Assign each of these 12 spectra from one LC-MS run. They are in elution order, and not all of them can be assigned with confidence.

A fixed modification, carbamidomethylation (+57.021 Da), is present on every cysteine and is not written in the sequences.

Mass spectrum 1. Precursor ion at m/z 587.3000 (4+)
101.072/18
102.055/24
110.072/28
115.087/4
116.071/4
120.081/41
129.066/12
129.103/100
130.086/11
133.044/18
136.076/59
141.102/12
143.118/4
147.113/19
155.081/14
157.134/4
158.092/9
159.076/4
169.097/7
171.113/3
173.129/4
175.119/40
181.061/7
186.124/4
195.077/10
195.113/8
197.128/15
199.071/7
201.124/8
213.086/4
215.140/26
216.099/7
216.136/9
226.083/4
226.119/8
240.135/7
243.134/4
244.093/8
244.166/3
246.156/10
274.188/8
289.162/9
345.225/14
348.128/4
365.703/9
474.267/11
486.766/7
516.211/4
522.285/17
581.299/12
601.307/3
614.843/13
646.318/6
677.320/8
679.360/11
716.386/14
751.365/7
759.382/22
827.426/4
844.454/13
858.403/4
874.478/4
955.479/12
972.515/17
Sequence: QM(ox)KELQAANESKQQELEAVR, good, 90%
Precursor mass error: +2.7 ppm
Protein: Switch-associated protein 70 (SWAP70, Q9UH65)
Location: 340-359
Organism: Homo sapiens
Ion assignments: a_1 = 101.07; imm(E) = 102.06; y_1-NH3 = 158.09; y_1 = 175.12; y_2 = 274.19; y_3 = 345.23; y_4 = 474.27; y_8++ = 486.77; b_4-NH3 = 516.21; b_5 = 646.32; y_6 = 716.39; y_7-NH3 = 827.43; y_7 = 844.45; y_8-NH3 = 955.48; y_8 = 972.52

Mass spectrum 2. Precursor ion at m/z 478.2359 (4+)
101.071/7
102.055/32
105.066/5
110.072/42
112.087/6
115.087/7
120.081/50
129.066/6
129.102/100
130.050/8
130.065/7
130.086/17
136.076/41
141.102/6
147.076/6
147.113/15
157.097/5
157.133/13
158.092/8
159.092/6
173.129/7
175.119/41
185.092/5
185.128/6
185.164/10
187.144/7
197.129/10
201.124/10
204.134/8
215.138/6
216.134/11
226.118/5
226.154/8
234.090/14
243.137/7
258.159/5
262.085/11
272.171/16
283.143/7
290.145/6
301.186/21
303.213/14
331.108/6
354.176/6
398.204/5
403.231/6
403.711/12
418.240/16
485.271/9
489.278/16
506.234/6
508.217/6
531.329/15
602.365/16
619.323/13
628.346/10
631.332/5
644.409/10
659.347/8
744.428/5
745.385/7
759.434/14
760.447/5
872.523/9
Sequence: (carb)-MSSSEEESKIDLLDRK, firm, 99%
Precursor mass error: +2.4 ppm
Protein: Tyrosine--tRNA ligase, cytoplasmic (YARS1, P54577)
Location: 223-238
Organism: Homo sapiens
Ion assignments: imm(E) = 102.06; imm(R-NH3) = 112.09; y_1-H2O = 129.10; y_1-NH3 = 130.09; y_1 = 147.11; a_2 = 234.09; b_2 = 262.09; y_2 = 303.21; b_3-H2O = 331.11; y_3 = 418.24; y_4 = 531.33; y_5 = 644.41; y_6 = 759.43; y_7 = 872.52

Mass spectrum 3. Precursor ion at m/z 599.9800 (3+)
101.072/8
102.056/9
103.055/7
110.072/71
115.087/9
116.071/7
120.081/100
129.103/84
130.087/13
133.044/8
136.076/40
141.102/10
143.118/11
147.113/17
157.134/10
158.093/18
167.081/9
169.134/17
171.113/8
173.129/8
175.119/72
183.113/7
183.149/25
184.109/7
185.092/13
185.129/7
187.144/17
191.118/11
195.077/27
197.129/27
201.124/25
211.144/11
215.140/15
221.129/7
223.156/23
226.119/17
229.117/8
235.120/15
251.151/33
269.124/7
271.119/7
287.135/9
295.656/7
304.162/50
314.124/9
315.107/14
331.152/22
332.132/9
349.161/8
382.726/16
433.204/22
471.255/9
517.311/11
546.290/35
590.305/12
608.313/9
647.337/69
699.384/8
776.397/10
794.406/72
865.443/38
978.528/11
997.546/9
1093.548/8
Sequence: NPHLNKDLAFTLEER picked at isotope +1, fair, 75%; or NPHLN(deam)KDLAFTLEER, speculative, 10%
Deamidation and a 13C precursor both add about 1 Da.
Protein: NADP-dependent malic enzyme (ME1, P48163)
Location: 21-35
Organism: Homo sapiens
Ion assignments under the best match: imm(E) = 102.06; imm(H) = 110.07; imm(F) = 120.08; internal-LA-CO = 157.13; y_1-NH3 = 158.09; y_1 = 175.12; a_2 = 184.11; internal-LA = 185.13; internal-TL-CO = 187.14; b_2-NH3 = 195.08; internal-TL-H2O = 197.13; internal-DL-CO = 201.12; internal-TL = 215.14; internal-HL-CO = 223.16; internal-DL = 229.12; internal-PH = 235.12; internal-HL = 251.15; y_2-NH3 = 287.14; y_2 = 304.16; b_3-H2O = 331.15; b_3-NH3 = 332.13; b_3 = 349.16; y_3 = 433.20; internal-LNKD = 471.26; y_4 = 546.29; y_5 = 647.34; y_6-H2O = 776.40; y_6 = 794.41; y_7 = 865.44; y_8 = 978.53; y_9 = 1093.55

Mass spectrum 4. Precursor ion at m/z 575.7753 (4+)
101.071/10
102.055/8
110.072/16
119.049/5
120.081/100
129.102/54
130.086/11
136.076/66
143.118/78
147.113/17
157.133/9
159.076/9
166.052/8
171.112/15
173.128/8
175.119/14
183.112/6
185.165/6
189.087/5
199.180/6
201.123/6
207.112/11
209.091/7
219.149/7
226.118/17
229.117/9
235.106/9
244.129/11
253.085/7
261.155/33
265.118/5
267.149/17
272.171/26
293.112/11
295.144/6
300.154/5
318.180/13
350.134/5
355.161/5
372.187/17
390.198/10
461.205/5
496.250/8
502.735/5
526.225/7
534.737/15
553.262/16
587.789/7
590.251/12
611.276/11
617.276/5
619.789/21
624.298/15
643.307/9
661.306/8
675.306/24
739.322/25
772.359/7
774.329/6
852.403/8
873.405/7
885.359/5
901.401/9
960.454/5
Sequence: GIFFSHRDM(ox)NQVLDAYENK, firm, 99%
Precursor mass error: +1.3 ppm
Protein: Tryptophan--tRNA ligase, cytoplasmic (WARS1, P23381)
Location: 135-153
Organism: Homo sapiens
Ion assignments: imm(Q) = 101.07; imm(E) = 102.06; imm(H) = 110.07; imm(F) = 120.08; y_1-H2O = 129.10; y_1-NH3 = 130.09; imm(Y) = 136.08; a_2 = 143.12; y_1 = 147.11; b_2 = 171.11; internal-LD-CO = 201.12; internal-FS-CO = 207.11; internal-LD = 229.12; internal-FS = 235.11; y_2-NH3 = 244.13; y_2 = 261.16; internal-YE-CO = 265.12; internal-FF-CO = 267.15; internal-YE = 293.11; internal-FF = 295.14; internal-LDA = 300.15; b_3 = 318.18; internal-DAY = 350.13; y_3-H2O = 372.19; y_3 = 390.20; y_4 = 553.26; b_10++ = 611.28; y_5 = 624.30; b_11++ = 675.31; y_6 = 739.32; y_7 = 852.40

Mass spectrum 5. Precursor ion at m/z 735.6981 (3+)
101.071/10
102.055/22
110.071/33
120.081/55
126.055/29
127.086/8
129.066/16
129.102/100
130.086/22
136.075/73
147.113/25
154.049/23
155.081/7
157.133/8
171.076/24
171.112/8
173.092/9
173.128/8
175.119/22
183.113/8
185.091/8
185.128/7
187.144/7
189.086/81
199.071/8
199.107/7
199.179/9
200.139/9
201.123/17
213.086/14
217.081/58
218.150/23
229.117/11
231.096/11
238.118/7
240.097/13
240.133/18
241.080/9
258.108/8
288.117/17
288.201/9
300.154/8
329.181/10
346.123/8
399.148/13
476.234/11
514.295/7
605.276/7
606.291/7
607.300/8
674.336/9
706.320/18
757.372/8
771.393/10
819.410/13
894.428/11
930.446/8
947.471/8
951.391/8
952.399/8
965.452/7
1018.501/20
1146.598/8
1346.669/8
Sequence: SEETADLLAEKAQITEEEAK, firm, 99%
Precursor mass error: +1.3 ppm
Protein: Merlin (NF2, P35240)
Location: 377-396
Organism: Homo sapiens
Ion assignments: imm(Q) = 101.07; imm(E) = 102.06; y_1-H2O = 129.10; y_1-NH3 = 130.09; y_1 = 147.11; a_2 = 189.09; b_2-H2O = 199.07; y_2-H2O = 200.14; y_2-NH3 = 201.12; b_2 = 217.08; y_2 = 218.15; internal-TAD = 288.12; internal-ADL = 300.15; y_3-H2O = 329.18; b_3 = 346.12; y_4 = 476.23; y_5 = 605.28; y_6 = 706.32; y_7 = 819.41; b_9 = 930.45; y_8 = 947.47; y_9 = 1018.50; y_10 = 1146.60; y_12 = 1346.67

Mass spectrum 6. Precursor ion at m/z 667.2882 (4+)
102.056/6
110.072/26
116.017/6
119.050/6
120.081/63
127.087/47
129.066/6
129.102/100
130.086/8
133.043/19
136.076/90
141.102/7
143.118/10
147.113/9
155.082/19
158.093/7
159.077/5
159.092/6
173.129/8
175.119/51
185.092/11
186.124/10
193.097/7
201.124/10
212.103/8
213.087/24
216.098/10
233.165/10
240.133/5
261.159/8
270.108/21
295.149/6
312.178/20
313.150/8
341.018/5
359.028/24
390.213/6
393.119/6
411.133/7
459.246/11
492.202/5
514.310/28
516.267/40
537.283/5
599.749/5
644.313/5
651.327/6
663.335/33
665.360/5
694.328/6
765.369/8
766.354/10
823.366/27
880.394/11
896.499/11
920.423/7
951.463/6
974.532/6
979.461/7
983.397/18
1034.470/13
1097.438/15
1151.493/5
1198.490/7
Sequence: GPDAFRFENVN(deam)GYTNCCFGFHR, firm, 98%
Precursor mass error: +0.4 ppm
Protein: Asparagine synthetase [glutamine-hydrolyzing] (ASNS, P08243)
Location: 28-49
Organism: Homo sapiens
Ion assignments: imm(E) = 102.06; imm(H) = 110.07; imm(F) = 120.08; a_2 = 127.09; imm(C(cam)) = 133.04; imm(Y) = 136.08; b_2 = 155.08; y_1-NH3 = 158.09; y_1 = 175.12; internal-PD-CO = 185.09; internal-PD = 213.09; internal-TN = 216.10; b_3 = 270.11; y_2-NH3 = 295.15; y_2 = 312.18; y_3 = 459.25; y_7++ = 492.20; y_4 = 516.27; y_9++ = 599.75; b_6 = 644.31; y_5 = 663.34; y_6 = 823.37; b_8 = 920.42; y_7 = 983.40; b_9 = 1034.47; y_8 = 1097.44; y_9 = 1198.49

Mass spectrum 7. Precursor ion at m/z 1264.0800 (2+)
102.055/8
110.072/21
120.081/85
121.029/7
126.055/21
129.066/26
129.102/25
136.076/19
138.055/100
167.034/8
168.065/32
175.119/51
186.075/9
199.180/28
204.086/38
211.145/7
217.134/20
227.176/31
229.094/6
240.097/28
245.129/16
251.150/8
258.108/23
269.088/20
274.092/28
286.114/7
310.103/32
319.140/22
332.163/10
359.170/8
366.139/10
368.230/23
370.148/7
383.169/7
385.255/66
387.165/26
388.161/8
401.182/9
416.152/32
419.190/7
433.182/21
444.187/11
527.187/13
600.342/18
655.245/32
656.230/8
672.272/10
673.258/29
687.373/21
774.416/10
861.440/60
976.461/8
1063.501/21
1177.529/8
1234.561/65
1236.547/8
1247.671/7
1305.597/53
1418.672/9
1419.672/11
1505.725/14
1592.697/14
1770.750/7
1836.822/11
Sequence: EQFGNNPFSSLAGNSDSSSSQPLR picked at isotope +1, good, 90%
Protein: Ubiquilin-4 (UBQLN4, Q9NRR5)
Location: 299-322
Organism: Homo sapiens
Ion assignments: a_1 = 102.06; imm(F) = 120.08; internal-AG = 129.07; y_1 = 175.12; internal-PL = 211.15; internal-PF-CO = 217.13; internal-NN = 229.09; b_2-H2O = 240.10; internal-PF = 245.13; b_2 = 258.11; internal-GNN = 286.11; internal-FGN = 319.14; internal-NPF = 359.17; y_3-NH3 = 368.23; y_3 = 385.26; b_3-H2O = 387.17; internal-PFSS = 419.19; internal-FGNN = 433.18; b_4-H2O = 444.19; y_5 = 600.34; b_6-H2O = 672.27; b_6-NH3 = 673.26; y_6 = 687.37; y_7 = 774.42; y_8 = 861.44; y_9 = 976.46; y_10 = 1063.50; y_11 = 1177.53; y_12 = 1234.56; y_13 = 1305.60; y_14 = 1418.67; y_14 isotope = 1419.67; y_15 = 1505.73

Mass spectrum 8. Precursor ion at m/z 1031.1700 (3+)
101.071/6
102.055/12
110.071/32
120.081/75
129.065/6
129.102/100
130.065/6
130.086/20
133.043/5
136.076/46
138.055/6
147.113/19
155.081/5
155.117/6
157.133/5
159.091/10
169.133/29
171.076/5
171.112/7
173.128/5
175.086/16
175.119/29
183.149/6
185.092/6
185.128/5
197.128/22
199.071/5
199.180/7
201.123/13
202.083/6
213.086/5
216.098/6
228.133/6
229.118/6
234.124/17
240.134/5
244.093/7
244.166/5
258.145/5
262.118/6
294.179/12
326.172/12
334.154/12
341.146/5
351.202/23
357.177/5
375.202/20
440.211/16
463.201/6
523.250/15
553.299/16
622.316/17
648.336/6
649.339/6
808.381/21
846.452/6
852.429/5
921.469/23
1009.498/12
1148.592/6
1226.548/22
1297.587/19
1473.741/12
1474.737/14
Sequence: GSNTCEVHFENTKIPVENILGEVGDGFK picked at isotope +1, good, 90%
Protein: Complex I assembly factor ACAD9, mitochondrial (ACAD9, Q9H845)
Location: 267-294
Organism: Homo sapiens
Ion assignments: imm(E) = 102.06; imm(H) = 110.07; imm(F) = 120.08; y_1-H2O = 129.10; y_1-NH3 = 130.09; imm(C(cam)) = 133.04; y_1 = 147.11; y_2 = 294.18; internal-PVE = 326.17; y_3 = 351.20; internal-ENI = 357.18; internal-PVEN = 440.21; y_5 = 523.25; internal-PVENI = 553.30; y_6 = 622.32; y_8 = 808.38; y_9 = 921.47; y_11 = 1148.59; y_14 = 1473.74; y_14 isotope = 1474.74

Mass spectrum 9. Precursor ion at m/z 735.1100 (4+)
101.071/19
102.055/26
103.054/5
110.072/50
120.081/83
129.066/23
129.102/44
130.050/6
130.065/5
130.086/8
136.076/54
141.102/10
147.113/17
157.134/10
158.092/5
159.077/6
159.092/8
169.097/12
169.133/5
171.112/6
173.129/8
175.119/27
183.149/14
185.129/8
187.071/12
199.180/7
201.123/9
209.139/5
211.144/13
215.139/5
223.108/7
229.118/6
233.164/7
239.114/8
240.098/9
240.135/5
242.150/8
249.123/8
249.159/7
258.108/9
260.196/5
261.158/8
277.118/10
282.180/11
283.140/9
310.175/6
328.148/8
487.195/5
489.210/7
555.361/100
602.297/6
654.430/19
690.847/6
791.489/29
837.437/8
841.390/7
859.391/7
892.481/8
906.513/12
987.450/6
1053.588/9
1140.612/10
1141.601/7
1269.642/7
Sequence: AGESYTHIQYLFEQESFDHVPALVR picked at isotope +1, good, 85%
Protein: SH2 domain-containing protein 3C (SH2D3C, Q8N5H7)
Location: 274-298
Organism: Homo sapiens
Ion assignments: a_2 = 101.07; imm(E) = 102.06; imm(H) = 110.07; imm(F) = 120.08; b_2 = 129.07; imm(Y) = 136.08; internal-PA-CO = 141.10; internal-AL-CO = 157.13; y_1-NH3 = 158.09; internal-GE-CO = 159.08; internal-PA = 169.10; y_1 = 175.12; internal-AL = 185.13; internal-GE = 187.07; internal-LF-CO = 233.16; internal-TH = 239.11; b_3-H2O = 240.10; internal-IQ = 242.15; internal-FE-CO = 249.12; b_3 = 258.11; internal-LF = 261.16; internal-FE = 277.12; internal-PAL = 282.18; internal-SFDH = 487.20; internal-SYTH = 489.21; y_5 = 555.36; y_6 = 654.43; y_12-NH3++ = 690.85; y_7 = 791.49; b_8-H2O = 841.39; b_8 = 859.39; y_8 = 906.51; b_9 = 987.45; y_9 = 1053.59; y_10 = 1140.61

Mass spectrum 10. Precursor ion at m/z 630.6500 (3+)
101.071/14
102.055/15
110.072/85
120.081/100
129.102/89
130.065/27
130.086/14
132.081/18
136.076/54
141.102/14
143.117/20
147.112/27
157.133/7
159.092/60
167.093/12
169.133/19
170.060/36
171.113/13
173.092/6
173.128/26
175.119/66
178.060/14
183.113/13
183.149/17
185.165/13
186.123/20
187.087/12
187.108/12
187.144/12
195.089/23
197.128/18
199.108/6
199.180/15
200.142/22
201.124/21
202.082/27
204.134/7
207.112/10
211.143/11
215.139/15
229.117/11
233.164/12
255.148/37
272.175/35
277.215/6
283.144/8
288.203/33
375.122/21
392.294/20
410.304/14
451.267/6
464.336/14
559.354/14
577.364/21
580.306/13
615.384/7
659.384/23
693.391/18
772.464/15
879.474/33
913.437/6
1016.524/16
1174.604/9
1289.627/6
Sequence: WLSNVDGTHWLEYIR picked at isotope +1, good, 90%
Protein: Phosphatidylinositol-3-phosphate phosphatase MTMR1 (MTMR1, Q13613)
Location: 400-414
Organism: Homo sapiens
Ion assignments: imm(E) = 102.06; imm(H) = 110.07; imm(Y) = 136.08; imm(W) = 159.09; y_1 = 175.12; a_2 = 272.18; y_2 = 288.20; y_3 = 451.27; y_4 = 580.31; y_5 = 693.39; y_6 = 879.47; y_7 = 1016.52; y_9 = 1174.60; y_10 = 1289.63

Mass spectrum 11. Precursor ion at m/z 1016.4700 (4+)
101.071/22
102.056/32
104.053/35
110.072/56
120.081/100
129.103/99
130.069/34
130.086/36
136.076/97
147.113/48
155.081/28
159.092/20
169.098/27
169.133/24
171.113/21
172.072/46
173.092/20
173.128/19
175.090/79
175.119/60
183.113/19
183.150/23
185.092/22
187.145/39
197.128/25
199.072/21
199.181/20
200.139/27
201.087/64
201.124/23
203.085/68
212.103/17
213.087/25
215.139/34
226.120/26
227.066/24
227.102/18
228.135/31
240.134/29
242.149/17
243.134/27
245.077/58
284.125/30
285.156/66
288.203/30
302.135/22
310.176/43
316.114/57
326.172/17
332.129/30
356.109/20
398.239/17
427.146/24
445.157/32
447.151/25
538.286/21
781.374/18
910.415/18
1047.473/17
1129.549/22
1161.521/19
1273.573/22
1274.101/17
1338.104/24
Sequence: MAEDEAETIGNLIEECGGLEKIEQLQNHENEDIYK picked at isotope +1, tentative, 40%; or MAEDEAETIGNLIEECGGLEKIEQ(deam)LQNHENEDIYK, speculative, 20%; or MAEDEAETIGNLIEECGGLEKIEQLQ(deam)NHENEDIYK, speculative, 20%
Protein: Importin subunit alpha-3 (KPNA4, O00629)
Location: 441-475
Organism: Homo sapiens
Ion assignments under the best match: imm(Q) = 101.07; imm(E) = 102.06; imm(M) = 104.05; imm(H) = 110.07; y_1-H2O = 129.10; y_1-NH3 = 130.09; imm(Y) = 136.08; y_1 = 147.11; a_2 = 175.09; b_2 = 203.09; internal-GGL = 228.14; internal-AET-H2O = 284.13; internal-IGN = 285.16; internal-AET = 302.14; y_2 = 310.18; internal-AED = 316.11; b_3 = 332.13; internal-IGNL = 398.24; internal-AEDE = 445.16; b_4 = 447.15; y_4 = 538.29; y_6 = 781.37; y_7 = 910.42; y_8 = 1047.47; y_9 = 1161.52; y_22++ = 1338.10

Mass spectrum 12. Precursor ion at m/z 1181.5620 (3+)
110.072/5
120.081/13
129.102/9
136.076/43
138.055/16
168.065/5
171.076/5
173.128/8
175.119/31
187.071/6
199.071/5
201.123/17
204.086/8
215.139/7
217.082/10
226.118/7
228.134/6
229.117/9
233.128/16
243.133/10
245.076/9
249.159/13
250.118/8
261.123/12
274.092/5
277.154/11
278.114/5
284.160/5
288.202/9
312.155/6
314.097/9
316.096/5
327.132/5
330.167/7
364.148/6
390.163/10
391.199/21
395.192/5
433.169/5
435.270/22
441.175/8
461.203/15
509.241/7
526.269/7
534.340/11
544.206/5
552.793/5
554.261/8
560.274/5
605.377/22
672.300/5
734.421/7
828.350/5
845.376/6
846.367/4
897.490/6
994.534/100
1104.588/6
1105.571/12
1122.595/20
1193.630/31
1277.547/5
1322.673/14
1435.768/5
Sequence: YLNYYQGM(ox)LDVADESLTDLEAQPYEAVFLR, firm, 99%
Precursor mass error: +1.2 ppm
Protein: Endoplasmic reticulum protein SC65 (P3H4, Q92791)
Location: 181-210
Organism: Homo sapiens
Ion assignments: imm(F) = 120.08; imm(Y) = 136.08; internal-SL-CO = 173.13; y_1 = 175.12; internal-AD = 187.07; internal-ES-H2O = 199.07; internal-SL = 201.12; internal-LT = 215.14; internal-ES = 217.08; internal-QP = 226.12; internal-LN = 228.13; internal-LD = 229.12; internal-PY-CO = 233.13; internal-LE = 243.13; internal-DE = 245.08; a_2 = 249.16; internal-NY-CO = 250.12; internal-PY = 261.12; b_2 = 277.15; internal-NY = 278.11; y_2 = 288.20; internal-ESL-H2O = 312.16; internal-YY = 327.13; internal-ESL = 330.17; internal-YEA = 364.15; internal-PYE = 390.16; b_3 = 391.20; y_3 = 435.27; internal-NYY = 441.18; internal-PYEA = 461.20; a_4 = 526.27; y_4 = 534.34; y_9-H2O++ = 552.79; b_4 = 554.26; internal-PYEAV = 560.27; y_5 = 605.38; y_6 = 734.42; b_6-NH3 = 828.35; b_6 = 845.38; y_7 = 897.49; y_8 = 994.53; y_9-H2O = 1104.59; y_9-NH3 = 1105.57; y_9 = 1122.60; y_10 = 1193.63; b_10 = 1277.55; y_11 = 1322.67; y_12 = 1435.77

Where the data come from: Organism of origin: Homo sapiens. Conditions of this sample: strain: HUVEC (primary human umbilical vein endothelial cells); material: endothelial cells; treatment: interleukin 1-beta; extract: cytoplasmic fraction; method: Q Exactive, data-dependent acquisition, label-free. Digested with trypsin. Fragmentation was done with HCD.